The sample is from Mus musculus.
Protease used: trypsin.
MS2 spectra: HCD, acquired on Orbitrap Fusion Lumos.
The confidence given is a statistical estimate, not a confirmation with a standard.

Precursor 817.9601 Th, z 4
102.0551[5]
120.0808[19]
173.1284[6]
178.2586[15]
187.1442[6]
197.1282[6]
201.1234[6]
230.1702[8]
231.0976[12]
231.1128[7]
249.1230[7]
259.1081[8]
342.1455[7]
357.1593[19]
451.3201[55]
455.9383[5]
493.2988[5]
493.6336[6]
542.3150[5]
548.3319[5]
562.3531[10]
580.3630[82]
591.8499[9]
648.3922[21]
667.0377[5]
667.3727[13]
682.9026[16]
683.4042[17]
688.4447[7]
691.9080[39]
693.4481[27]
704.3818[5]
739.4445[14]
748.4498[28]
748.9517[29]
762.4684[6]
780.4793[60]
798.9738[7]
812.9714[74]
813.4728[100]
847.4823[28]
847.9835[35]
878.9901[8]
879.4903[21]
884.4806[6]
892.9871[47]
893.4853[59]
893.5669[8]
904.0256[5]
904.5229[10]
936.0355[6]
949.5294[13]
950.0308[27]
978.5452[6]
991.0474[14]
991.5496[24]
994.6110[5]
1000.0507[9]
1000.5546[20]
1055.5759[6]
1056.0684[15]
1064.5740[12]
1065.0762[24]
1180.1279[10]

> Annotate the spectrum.
b12++ isotope = 813.4728, y2 = 580.3630, b12++ = 812.9714, y4 = 780.4793, b13++ isotope = 893.4853, y1 = 451.3201, b13++ = 892.9871, b10++ = 691.9080, b11++ isotope = 748.9517, b11++ = 748.4498, y3 = 693.4481, b14++ isotope = 950.0308, b15-H2O++ isotope = 991.5496, b16++ isotope = 1065.0762, b9++ = 648.3922, b15++ isotope = 1000.5546, imm. F = 120.0808, b10-H2O++ isotope = 683.4042, b10-H2O++ = 682.9026, b16-NH3++ = 1056.0684, b15-H2O++ = 991.0474, b11-H2O++ = 739.4445, b14++ = 949.5294, b16++ = 1064.5740, TE internal = 231.0976, b18-NH3++ = 1180.1279, y2-H2O = 562.3531, b15++ = 1000.0507, b8++ = 591.8499, y5 = 893.5669, b3 = 688.4447, FT-H2O internal = 231.1128, FT internal = 249.1230, b13-NH3++ = 884.4806, y4-H2O = 762.4684, PV internal = 197.1282, SL internal = 201.1234, b16-H2O++ = 1055.5759, SL-CO internal = 173.1284, y6 = 994.6110, b7++ = 548.3319, imm. E = 102.0551

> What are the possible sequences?
(+304.21)-LRNPPVNSLSLEC(+57.02)LTEFTISLEK(+304.21) (prob. 0.99)

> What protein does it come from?
Enoyl-CoA delta isomerase 1, mitochondrial (Eci1, P42125), residues 49 to 71.

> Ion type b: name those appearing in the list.
b3, b7, b8, b9, b10, b11, b12, b13, b14, b15 and b16.

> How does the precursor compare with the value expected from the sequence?
The calculated m/z is 817.9581, so the error is +2.4 ppm.